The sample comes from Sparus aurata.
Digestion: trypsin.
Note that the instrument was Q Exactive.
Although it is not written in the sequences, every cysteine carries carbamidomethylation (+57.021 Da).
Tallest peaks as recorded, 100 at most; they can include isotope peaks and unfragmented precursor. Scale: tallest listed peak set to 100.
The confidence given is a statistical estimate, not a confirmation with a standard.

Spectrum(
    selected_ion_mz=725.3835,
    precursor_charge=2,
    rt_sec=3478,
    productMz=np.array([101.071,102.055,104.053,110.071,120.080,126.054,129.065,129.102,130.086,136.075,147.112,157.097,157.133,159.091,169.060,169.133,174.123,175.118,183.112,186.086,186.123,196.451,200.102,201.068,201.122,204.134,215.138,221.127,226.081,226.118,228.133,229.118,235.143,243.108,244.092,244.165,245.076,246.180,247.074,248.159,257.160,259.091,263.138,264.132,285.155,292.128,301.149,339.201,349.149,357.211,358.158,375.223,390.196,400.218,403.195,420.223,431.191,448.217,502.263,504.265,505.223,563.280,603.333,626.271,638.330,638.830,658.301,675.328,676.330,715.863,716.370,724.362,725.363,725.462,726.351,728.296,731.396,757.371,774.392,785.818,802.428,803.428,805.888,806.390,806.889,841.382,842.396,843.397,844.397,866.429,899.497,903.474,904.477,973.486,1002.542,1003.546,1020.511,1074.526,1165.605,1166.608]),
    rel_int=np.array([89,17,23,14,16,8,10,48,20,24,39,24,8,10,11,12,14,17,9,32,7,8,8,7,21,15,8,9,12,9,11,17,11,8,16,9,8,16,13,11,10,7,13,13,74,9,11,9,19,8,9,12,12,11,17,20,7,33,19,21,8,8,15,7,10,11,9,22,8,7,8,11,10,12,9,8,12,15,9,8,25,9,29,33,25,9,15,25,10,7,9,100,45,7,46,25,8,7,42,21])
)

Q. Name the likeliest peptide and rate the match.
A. VGQYVTAQVEEVK (99%)

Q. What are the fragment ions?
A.
101.071: Imm-Q
102.055: Imm-E
129.102: a2
130.086: y1-NH3
136.075: Imm-Y
147.112: y1
157.097: b2
246.180: y2
257.160: a3
285.155: b3
301.149: int. TAQ
349.149: int. GQY
357.211: y3-H2O
358.158: int. VEE
375.223: y3
400.218: int. VTAQ
420.223: a4
431.191: b4-NH3
448.217: b4
504.265: y4
603.333: y5
638.330: y11-H2O++
638.830: y11-H2O++ 13C
716.370: parent-H2O++
731.396: y6
802.428: y7
803.428: y7 13C
903.474: y8
904.477: y8 13C
1002.542: y9
1003.546: y9 13C
1165.605: y10
1166.608: y10 13C

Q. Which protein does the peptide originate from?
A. Protein RRP5 homolog (PDCD11, A0A671UAU2), residues 238 to 250.

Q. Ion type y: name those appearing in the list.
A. y1, y2, y3, y4, y5, y6, y7, y8, y9 and y10.

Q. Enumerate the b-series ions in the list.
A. b2, b3 and b4.